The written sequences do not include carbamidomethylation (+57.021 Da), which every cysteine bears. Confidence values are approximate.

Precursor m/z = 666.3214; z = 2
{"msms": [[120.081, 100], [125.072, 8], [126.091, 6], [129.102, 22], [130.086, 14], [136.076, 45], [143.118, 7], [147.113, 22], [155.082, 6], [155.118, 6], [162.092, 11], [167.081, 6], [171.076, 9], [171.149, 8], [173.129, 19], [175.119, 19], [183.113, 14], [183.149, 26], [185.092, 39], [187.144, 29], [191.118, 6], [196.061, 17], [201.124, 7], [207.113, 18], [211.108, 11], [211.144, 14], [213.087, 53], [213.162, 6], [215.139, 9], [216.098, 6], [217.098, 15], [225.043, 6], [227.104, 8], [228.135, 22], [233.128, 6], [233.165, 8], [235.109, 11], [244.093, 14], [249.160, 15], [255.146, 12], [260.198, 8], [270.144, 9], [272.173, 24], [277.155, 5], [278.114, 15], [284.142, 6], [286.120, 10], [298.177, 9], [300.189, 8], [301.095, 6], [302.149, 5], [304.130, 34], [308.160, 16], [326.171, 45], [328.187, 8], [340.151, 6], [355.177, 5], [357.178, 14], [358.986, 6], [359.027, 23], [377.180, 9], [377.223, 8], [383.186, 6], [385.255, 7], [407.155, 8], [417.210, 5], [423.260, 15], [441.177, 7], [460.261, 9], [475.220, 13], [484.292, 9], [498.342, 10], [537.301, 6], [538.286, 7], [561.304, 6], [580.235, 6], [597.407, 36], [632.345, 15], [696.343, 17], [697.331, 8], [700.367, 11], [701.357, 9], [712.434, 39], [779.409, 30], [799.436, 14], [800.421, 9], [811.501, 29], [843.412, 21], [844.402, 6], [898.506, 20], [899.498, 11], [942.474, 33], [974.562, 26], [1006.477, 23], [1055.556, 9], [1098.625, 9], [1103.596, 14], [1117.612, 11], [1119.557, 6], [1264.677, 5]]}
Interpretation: DPIYFATM(ox)MVK (90%); alternatively DPIYFATMM(ox)VK (5%)
Chemical formula: C61H94N12O17S2
Calculated monoisotopic mass: 1330.6301 Da
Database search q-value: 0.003
Residues whose order the peaks leave open: D1-P2, A6-M8, M9-V10
Annotated peaks (first sequence): {"120.081": "imm F", "213.087": "b2", "136.076": "imm Y", "326.171": "b3", "185.092": "a2", "942.474": "y8-CH4SO", "779.409": "y7-CH4SO", "1006.477": "y8", "129.102": "y1-H2O", "147.113": "y1", "843.412": "y7", "696.343": "y6", "308.160": "b3-H2O", "632.345": "y6-CH4SO", "130.086": "y1-NH3", "1055.556": "y9-CH4SO", "460.261": "y4-CH4SO", "298.177": "a3", "377.223": "y3", "561.304": "y5-CH4SO", "1119.557": "y9"}

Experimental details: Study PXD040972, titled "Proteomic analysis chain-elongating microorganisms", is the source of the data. Sample conditions: organism: Clostridium kluyveri-dominated enrichment culture; material: cell pellet; medium: mineral medium. Cleavage enzyme: trypsin. The peptide ions were fragmented by HCD; the mass spectrometer was Q Exactive.